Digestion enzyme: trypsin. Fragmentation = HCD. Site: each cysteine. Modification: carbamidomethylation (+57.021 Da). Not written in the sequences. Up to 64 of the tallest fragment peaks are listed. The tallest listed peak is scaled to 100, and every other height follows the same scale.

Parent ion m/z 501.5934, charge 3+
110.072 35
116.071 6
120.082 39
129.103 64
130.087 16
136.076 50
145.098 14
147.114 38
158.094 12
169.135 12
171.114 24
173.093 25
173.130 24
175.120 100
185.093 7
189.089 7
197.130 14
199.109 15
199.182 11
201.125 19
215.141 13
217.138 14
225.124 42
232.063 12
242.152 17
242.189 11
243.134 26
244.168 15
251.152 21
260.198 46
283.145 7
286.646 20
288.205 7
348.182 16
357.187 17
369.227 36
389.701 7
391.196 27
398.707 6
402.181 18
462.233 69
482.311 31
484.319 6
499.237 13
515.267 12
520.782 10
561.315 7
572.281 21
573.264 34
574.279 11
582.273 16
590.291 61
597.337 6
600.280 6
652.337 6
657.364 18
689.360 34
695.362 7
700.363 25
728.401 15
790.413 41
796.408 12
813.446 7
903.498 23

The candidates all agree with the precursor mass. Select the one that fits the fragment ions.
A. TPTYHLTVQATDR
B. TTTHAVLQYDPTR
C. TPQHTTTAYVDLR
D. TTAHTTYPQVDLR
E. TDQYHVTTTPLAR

TPTYHLTVQATDR, candidate A. A count of matched b and y ions gives 11 for A, 1 for B, 4 for C, 2 for D and 1 for E.

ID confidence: firm
Identified fragments:
y1	175.120
y3	391.196
y4	462.233
y5	590.291
y6	689.360
y7	790.413
y8	903.498
y9^2	520.782
b2	199.109
b5	600.280
b6^2	357.187
y1-NH3	158.094
y5-H2O	572.281
y5-NH3	573.264
y5-H2O^2	286.646
b5-H2O	582.273
b6-H2O	695.362
b6-H2O^2	348.182
b7-H2O	796.408
b7-H2O^2	398.707
a2	171.114
int AT-CO	145.098
int AT	173.093
int TV-CO	173.130
int LT-H2O	197.130
int TV	201.125
int LT	215.141
int HL	251.152
int TYH	402.181
int PTYH	499.237
int TYHL	515.267
imm(H)	110.072
imm(Y)	136.076